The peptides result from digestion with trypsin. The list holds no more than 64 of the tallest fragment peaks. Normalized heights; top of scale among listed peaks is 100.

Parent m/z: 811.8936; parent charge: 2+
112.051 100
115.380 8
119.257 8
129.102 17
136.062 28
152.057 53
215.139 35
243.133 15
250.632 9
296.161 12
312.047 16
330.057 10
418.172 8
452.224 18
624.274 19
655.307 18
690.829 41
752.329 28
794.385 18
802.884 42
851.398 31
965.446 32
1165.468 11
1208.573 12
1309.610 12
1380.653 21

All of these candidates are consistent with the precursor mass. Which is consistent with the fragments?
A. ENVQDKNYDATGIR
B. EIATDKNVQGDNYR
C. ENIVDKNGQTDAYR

Result: B, EIATDKNVQGDNYR. b and y ions matched in the spectrum: 0 for A, 11 for B and 0 for C.

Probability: 99%
Marked peaks:
* 802.884 = p-18^2+
* 690.829 = y(12)^2+
* 215.139 = a(2)
* 965.446 = y(8)
* 851.398 = y(7)
* 752.329 = y(6)
* 1380.653 = y(12)
* 624.274 = y(5)
* 655.307 = y(11)^2+
* 452.224 = y(3)
* 243.133 = b(2)
* 1309.610 = y(11)
* 296.161 = b(3)-18
* 1208.573 = y(10)